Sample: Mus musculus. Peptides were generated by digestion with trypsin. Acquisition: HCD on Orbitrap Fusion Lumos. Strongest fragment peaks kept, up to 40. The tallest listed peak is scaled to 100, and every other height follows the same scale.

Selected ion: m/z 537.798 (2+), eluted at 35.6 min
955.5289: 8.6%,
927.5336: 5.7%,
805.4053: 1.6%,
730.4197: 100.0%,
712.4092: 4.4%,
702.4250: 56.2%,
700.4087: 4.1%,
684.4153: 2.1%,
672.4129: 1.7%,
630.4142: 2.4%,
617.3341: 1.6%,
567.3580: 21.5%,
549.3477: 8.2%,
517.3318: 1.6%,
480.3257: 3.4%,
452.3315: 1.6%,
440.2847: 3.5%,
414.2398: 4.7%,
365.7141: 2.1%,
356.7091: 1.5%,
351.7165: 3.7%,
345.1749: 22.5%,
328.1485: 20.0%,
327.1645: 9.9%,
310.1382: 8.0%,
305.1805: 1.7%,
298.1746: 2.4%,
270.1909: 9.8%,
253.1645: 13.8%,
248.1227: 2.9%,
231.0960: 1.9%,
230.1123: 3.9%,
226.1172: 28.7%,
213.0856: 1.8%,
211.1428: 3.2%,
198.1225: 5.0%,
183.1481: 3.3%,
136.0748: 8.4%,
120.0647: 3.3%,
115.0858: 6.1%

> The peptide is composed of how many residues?
Residue count: 9.

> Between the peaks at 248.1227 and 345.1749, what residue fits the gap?
They sit 97.0522 apart, and that matches proline (P) (residue mass 97.0528).

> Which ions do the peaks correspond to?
[(120.06, "y1"), (248.12, "y2"), (345.17, "y3"), (805.41, "y7"), (270.19, "b2"), (480.33, "b4"), (567.36, "b5"), (730.42, "b6"), (365.71, "b6(2+)"), (414.24, "b7(2+)"), (955.53, "b8"), (230.11, "y2-H2O"), (231.10, "y2-NH3"), (327.16, "y3-H2O"), (328.15, "y3-NH3"), (253.16, "b2-NH3"), (549.35, "b5-H2O"), (712.41, "b6-H2O"), (356.71, "b6-H2O(2+)"), (452.33, "a4"), (702.43, "a6"), (927.53, "a8"), (183.15, "int(PL-CO)"), (198.12, "int(PQ-CO)"), (211.14, "int(PL)"), (226.12, "int(PQ)"), (298.17, "int(PLS)"), (136.07, "Y immonium")]

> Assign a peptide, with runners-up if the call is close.
1) LRPLSYPQT, 99%

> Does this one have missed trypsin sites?
Zero.